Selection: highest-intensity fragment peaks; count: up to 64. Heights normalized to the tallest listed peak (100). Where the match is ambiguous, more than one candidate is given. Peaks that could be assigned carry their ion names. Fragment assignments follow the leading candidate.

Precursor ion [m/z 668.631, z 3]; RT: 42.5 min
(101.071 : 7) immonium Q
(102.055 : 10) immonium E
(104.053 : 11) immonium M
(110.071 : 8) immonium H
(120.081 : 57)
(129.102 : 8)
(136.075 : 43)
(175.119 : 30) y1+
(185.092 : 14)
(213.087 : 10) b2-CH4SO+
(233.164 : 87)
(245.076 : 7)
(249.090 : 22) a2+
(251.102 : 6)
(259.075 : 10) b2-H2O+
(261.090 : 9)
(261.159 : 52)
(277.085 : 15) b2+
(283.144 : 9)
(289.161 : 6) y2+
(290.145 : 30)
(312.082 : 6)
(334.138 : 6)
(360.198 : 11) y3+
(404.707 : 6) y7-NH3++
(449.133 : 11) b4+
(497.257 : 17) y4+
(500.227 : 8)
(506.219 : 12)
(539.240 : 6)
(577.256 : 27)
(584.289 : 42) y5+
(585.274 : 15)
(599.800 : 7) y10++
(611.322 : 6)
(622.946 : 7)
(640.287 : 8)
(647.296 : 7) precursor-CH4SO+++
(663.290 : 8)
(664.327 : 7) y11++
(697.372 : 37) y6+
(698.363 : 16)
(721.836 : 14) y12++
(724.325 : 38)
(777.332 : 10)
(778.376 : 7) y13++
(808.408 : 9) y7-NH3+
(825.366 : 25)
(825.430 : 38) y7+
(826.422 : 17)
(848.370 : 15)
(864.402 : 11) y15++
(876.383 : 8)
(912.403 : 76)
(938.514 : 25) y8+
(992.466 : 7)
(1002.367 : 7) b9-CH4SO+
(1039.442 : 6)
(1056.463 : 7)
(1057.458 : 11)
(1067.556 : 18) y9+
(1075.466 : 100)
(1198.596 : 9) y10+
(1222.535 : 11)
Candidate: M[Oxidation]EGDLN[Deamidated]EMEIQLSHANR
Reliability: 0.99
Modifications: oxidation on M1 and deamidation on N6 | Elemental formula: C80H130N24O32S2 | Calculated mass: 2002.8724 Da | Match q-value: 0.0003 | Observed mass: 2002.871 Da

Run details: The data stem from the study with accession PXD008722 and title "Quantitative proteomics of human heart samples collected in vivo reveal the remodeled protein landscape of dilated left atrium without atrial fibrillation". The material is from Homo sapiens. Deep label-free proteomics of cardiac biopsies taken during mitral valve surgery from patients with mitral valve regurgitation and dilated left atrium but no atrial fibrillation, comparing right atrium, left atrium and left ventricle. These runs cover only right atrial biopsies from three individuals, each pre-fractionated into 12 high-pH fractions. Conditions of this sample: material: right atrium biopsy; clinical group: mitral valve regurgitation; fraction: 2. Digest: trypsin. Tandem mass spectra were obtained on Q Exactive by means of HCD fragmentation.